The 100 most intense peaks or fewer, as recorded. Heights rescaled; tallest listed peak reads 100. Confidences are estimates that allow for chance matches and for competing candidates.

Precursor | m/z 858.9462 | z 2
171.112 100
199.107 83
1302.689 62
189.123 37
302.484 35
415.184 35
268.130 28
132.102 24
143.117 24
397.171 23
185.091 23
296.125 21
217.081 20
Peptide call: TPSETADLMREIIAGL, 0.90
Elemental formula: C73H125N19O26S; Calculated monoisotopic mass: 1715.8764 Da; Precursor error: +0.9 ppm; Share of listed intensity explained: 72%; Bonds covered: 4 of 15; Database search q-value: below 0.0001; Precursor neutral mass: 1715.878 Da; Residues the ladder does not order: T1-P2, S3-E4, T5-A14
Ion assignments:
m/z 132.102: y1
m/z 189.123: y2
m/z 199.107: b2
m/z 415.184: b4
m/z 268.130: b3-H2O
m/z 397.171: b4-H2O
m/z 171.112: a2
m/z 185.091: PS internal
m/z 217.081: SE internal

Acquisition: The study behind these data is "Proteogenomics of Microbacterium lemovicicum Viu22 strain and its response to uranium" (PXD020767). The specimen is from Microbacterium sp. LEw-1055. The sample: strain: Viu22. The digest was prepared with trypsin. The instrument in this experiment was Q Exactive HF.